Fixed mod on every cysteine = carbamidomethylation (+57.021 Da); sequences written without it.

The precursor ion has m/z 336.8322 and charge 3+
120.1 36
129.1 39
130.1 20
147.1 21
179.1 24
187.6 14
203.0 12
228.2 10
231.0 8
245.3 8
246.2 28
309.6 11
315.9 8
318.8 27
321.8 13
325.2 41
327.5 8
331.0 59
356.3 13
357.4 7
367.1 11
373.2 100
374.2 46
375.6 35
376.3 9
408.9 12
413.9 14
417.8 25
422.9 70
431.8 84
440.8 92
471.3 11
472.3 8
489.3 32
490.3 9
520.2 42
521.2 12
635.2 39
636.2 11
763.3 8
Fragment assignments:
120.1 → imm(F)
129.1 → y1-H2O
147.1 → y1
228.2 → y2-H2O
231.0 → a2
245.3 → y4^2
246.2 → y2
318.8 → y5^2
331.0 → prec-H2O^3
356.3 → y3-H2O
373.2 → b3
375.6 → y6^2
471.3 → y4-H2O
489.3 → y4
490.3 → y4 M+1
520.2 → b4
521.2 → b4 M+1
635.2 → b5
636.2 → b5 M+1
763.3 → b6
Peptide call: M[Oxidation]E[Dehydrated]NFDKVK (prob. 0.90)
Modifications: oxidation on M1 and dehydration on E2
Error: +0.2 ppm
Matched intensity: 51%
Cleavages seen: 6 of 7
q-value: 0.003
Protein: Acyl carrier protein (acpP, A6QGD2)
Neutral mass: 1007.475 Da
Order not fixed by the main ion series: M1-E2

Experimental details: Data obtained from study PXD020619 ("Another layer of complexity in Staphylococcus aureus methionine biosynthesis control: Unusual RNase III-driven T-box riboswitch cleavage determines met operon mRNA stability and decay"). Organism of origin: Staphylococcus aureus subsp. aureus str. Newman. Conditions of this sample: strain: Newman; material: cells; medium: chemically defined medium without methionine; treatment: methionine addition after methionine deprivation; dose: 10 mM methionine; time: 60 min after methionine addition; method: Orbitrap Elite, label-free. The proteins underwent trypsin digestion. Precursor fragmentation: CID. Low-resolution MS/MS; allow 0.5 m/z on fragment masses.